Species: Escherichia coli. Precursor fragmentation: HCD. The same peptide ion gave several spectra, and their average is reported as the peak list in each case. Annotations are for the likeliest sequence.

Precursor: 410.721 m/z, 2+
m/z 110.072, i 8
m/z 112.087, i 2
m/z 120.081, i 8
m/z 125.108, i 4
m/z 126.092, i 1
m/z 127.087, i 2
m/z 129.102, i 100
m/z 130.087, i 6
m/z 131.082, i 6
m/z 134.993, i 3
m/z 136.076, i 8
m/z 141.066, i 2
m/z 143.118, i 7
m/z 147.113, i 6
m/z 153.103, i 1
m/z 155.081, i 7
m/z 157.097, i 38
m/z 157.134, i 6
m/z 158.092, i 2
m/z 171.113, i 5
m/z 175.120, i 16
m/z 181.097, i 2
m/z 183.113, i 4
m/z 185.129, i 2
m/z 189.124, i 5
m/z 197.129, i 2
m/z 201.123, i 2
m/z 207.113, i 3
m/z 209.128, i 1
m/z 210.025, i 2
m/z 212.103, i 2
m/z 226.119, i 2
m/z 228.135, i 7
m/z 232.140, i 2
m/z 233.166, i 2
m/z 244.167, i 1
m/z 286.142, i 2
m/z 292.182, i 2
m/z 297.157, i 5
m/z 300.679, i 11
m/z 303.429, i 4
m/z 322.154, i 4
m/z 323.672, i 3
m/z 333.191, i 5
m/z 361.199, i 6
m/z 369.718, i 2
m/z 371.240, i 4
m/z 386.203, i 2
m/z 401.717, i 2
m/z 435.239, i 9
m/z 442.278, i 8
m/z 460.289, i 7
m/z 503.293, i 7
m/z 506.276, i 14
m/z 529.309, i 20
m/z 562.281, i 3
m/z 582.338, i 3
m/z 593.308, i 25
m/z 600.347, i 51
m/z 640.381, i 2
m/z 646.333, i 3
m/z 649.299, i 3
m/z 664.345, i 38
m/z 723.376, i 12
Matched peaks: 175.120 (y1); 322.154 (y2); 435.239 (y3); 506.276 (y4); 593.308 (y5); 297.157 (y5(2+)); 664.345 (y6); 157.097 (b2); 228.135 (b3); 386.203 (b5); 158.092 (y1-17); 371.240 (y3-64); 442.278 (y4-64); 529.309 (y5-64); 600.347 (y6-64); 323.672 (y6-18(2+)); 129.102 (a2); 401.717 (p-18(2+)); 143.118 (internal-VA-28); 157.134 (internal-AL-28); 171.113 (internal-VA); 185.129 (internal-AL); 112.087 (R-17 immonium)
Top candidate: GVASALM(ox)R
ID confidence: very strong, 99%
Mods: oxidation on M7; Share of listed intensity explained: 69%; Bond coverage: 6 of 7; Protein match: L-amino acid N-acetyltransferase AaaT (aaaT, P46854); Residues: 94-101; Taxon: Escherichia coli